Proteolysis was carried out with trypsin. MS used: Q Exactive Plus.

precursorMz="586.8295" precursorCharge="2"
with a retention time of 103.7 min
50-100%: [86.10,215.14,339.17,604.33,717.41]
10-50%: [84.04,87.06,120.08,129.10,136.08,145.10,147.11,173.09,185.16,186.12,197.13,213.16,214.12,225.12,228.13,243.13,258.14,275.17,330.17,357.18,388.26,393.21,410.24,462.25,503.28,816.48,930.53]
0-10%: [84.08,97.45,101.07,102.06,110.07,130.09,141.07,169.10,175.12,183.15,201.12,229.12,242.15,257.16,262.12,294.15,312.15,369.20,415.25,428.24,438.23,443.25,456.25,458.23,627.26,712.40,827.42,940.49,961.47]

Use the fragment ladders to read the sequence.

For the precursor at m/z 586.8295 in charge state 2+, the neutral mass is 1171.644 Da.

Reading from the C-terminal end, the y series starts at water plus a proton (19.018):
y1 147.11: +128.09 = K
y2 275.17: +128.06 = Q
y3 388.26: +113.09 = L/I
y4 503.28: +115.02 = D
y5 604.33: +101.05 = T
y6 717.41: +113.08 = L/I
y7 816.48: +99.07 = V
y8 930.53: +114.05 = N
From the final y ion to the whole peptide (MH+): 242.12 = perhaps E + L/I, or K + N (order unknown)

Reading the b ions from the N-terminus, with a proton (1.007) as the start:
b2 243.13: +242.12 = perhaps E + L/I, or K + N (order unknown)
b3 357.18: +114.05 = N
b4 456.25: +99.07 = V

What the steps support is [242.12]NVLTDLQK; they leave the rest open. Each L may be isoleucine.

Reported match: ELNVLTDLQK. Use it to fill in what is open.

- EL: calculated 242.127, observed 242.12
Total: 1171.645 Da calculated, 1171.644 Da from the precursor.

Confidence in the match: 99%
Annotated peaks: 84.04 [imm E-H2O]; 84.08 [imm K-NH3]; 86.10 [imm L/I]; 87.06 [imm N]; 101.07 [imm Q]; 102.06 [a1]; 129.10 [y1-H2O]; 130.09 [y1-NH3]; 147.11 [y1]; 185.16 [VL-CO internal]; 186.12 [NV-CO internal]; 201.12 [DL-CO internal]; 213.16 [VL internal]; 214.12 [NV internal]; 215.14 [a2]; 225.12 [b2-H2O]; 228.13 [LN internal]; 229.12 [DL internal]; 242.15 [LQ internal]; 243.13 [b2]; 257.16 [y2-H2O]; 258.14 [y2-NH3]; 275.17 [y2]; 312.15 [LTD-H2O internal]; 330.17 [LTD internal]; 339.17 [b3-H2O]; 357.18 [b3]; 388.26 [y3]; 438.23 [b4-H2O]; 443.25 [LTDL internal]; 456.25 [b4]; 458.23 [TDLQ internal]; 503.28 [y4]; 604.33 [y5]; 717.41 [y6]; 816.48 [y7]; 930.53 [y8]